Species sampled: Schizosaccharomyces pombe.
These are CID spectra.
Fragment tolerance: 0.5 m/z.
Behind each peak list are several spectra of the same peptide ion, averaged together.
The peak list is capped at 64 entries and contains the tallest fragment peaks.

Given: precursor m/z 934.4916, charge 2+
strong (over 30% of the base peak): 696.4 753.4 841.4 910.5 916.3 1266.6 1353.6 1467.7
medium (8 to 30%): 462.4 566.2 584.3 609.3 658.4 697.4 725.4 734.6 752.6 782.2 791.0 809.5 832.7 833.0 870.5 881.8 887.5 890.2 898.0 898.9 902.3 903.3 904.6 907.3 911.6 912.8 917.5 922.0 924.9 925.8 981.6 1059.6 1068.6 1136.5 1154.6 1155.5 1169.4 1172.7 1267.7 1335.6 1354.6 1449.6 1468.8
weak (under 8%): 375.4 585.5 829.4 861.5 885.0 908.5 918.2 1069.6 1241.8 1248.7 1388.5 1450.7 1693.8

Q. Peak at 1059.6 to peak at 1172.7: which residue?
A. For a gap of 113.1, the match is leucine or isoleucine (L/I), with residue mass 113.1.

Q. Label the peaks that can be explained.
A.
375.4	y3
462.4	y4
584.3	b6-H2O
609.3	y5
696.4	y6
697.4	y6 iso1
725.4	y14-H2O^2
734.6	y14^2
791.0	y15^2
809.5	y7
841.4	y16^2
870.5	b9-NH3
887.5	b9
910.5	y8
911.6	y8 iso1
925.8	prec-H2O^2
981.6	y9
1059.6	b11
1068.6	y10
1069.6	y10 iso1
1154.6	b12-H2O
1155.5	b12-H2O iso1
1172.7	b12
1241.8	b13-H2O
1248.7	y12-H2O
1266.6	y12
1267.7	y12 iso1
1353.6	y13
1354.6	y13 iso1
1467.7	y14
1468.8	y14 iso1
1693.8	b17

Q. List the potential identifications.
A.
- SVTINSPTSATLSFSSLR - very high, 99%

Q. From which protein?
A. Mitochondrial escape protein 2 (yme2, O94689), residues 191 to 208.